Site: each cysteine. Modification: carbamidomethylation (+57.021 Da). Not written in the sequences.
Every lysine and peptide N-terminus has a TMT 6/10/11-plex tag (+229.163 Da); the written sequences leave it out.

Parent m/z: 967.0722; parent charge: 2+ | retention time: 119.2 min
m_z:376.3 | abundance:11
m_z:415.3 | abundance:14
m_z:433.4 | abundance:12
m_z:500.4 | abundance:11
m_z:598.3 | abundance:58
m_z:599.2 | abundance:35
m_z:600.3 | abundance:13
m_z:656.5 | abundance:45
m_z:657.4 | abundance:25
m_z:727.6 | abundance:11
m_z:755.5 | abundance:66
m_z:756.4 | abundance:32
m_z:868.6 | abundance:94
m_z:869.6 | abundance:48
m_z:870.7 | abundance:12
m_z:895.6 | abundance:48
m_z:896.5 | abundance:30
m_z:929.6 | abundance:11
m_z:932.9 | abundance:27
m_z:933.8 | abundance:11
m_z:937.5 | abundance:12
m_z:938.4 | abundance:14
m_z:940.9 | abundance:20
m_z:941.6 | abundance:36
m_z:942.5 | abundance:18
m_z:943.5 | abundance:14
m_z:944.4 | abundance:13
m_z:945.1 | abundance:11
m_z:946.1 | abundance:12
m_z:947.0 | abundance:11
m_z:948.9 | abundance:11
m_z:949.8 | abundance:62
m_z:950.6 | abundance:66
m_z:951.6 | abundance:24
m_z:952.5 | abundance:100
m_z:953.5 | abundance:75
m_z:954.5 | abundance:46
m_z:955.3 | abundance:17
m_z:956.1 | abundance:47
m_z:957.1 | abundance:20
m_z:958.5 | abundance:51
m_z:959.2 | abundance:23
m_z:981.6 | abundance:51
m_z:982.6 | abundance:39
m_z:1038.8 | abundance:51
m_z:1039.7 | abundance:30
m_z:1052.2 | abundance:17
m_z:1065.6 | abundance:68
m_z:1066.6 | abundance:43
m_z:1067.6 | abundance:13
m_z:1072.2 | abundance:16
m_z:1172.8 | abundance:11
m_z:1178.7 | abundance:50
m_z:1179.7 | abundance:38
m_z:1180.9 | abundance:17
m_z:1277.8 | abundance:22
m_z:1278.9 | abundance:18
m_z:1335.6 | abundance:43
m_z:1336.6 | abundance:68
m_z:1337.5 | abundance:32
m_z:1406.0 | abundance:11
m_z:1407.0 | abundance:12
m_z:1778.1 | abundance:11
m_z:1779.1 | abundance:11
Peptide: GQIQVILGPMFSGK [near certain, 99%]
Intensity explained: 55% | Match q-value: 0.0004 | Taxon: Homo sapiens | Residues the ladder does not order: G1-Q2, P9-S12
Fragment assignments: 376.3 -> y1 | 433.4 -> y2 | 895.6 -> y6 | 952.5 -> y7 | 1065.6 -> y8 | 1178.7 -> y9 | 1277.8 -> y10 | 1406.0 -> y11 | 415.3 -> b2 | 656.5 -> b4 | 755.5 -> b5 | 868.6 -> b6 | 981.6 -> b7 | 1038.8 -> b8 | 500.4 -> a3 | 727.6 -> a5 | 958.5 -> p-H2O(2+) | 657.4 -> b4 13C | 756.4 -> b5 13C | 869.6 -> b6 13C | 896.5 -> y6 13C | 953.5 -> y7 13C | 982.6 -> b7 13C | 1039.7 -> b8 13C | 1066.6 -> y8 13C | 1179.7 -> y9 13C | 1278.9 -> y10 13C

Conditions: Organism of origin: Homo sapiens. Experimental condition: material: GFP-trap pulldown from cultured cells; treatment: GFP-trap pull-down; method: TMT 10plex, high-pH fractionated, SPS-MS3, Proteome Discoverer result file. Proteolysis was carried out with trypsin. Peptides were fragmented with CID. The fragment scans are low resolution (about ±0.5 m/z).